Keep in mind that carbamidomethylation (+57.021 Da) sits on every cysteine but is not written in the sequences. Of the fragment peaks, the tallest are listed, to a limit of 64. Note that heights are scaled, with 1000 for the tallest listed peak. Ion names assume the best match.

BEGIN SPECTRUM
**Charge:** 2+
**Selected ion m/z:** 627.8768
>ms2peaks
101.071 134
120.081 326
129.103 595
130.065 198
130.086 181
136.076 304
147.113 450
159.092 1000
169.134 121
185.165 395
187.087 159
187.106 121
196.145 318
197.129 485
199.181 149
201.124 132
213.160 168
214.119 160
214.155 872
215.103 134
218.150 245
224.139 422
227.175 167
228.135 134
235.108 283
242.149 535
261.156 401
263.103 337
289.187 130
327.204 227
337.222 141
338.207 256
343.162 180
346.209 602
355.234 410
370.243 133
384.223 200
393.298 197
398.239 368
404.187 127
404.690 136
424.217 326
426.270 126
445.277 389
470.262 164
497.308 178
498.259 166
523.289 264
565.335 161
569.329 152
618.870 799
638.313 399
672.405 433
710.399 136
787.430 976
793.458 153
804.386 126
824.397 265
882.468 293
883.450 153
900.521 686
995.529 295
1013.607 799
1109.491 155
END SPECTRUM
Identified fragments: 101.07 [a1], 129.10 [y1-H2O], 130.09 [y1-NH3], 147.11 [y1], 185.17 [int(IV-CO)], 199.18 [int(LL-CO)], 201.12 [y2-NH3], 213.16 [int(IV)], 214.16 [a2], 218.15 [y2], 224.14 [b2-H2O], 227.18 [int(LL)], 228.14 [int(NI)], 242.15 [b2], 289.19 [y3], 327.20 [int(NIV)], 337.22 [b3-H2O], 338.21 [b3-NH3], 343.16 [int(LDN)], 346.21 [y4], 355.23 [b3], 384.22 [int(NIVG)], 445.28 [y5], 565.34 [b5-H2O], 618.87 [precursor-H2O^2+], 672.41 [y7], 787.43 [y8], 900.52 [y9], 1013.61 [y10]
Call: QLLLDNIVGAAK (0.99)
Chemical formula: C56H99N15O17
Calculated mass: 1253.7343 Da
Precursor error: +3.8 ppm
Cleavages seen: 9 of 11
Protein match: Isochorismatase family protein (C7S16_5955, A0AAW9CW85)
Residues: 41-52
Order taken from the database: Q1-L2, N6-I7

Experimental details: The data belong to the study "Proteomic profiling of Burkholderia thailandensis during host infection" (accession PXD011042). Organisms in this study: Homo sapiens and Burkholderia thailandensis. The proteins underwent trypsin digestion. The instrument was Q Exactive.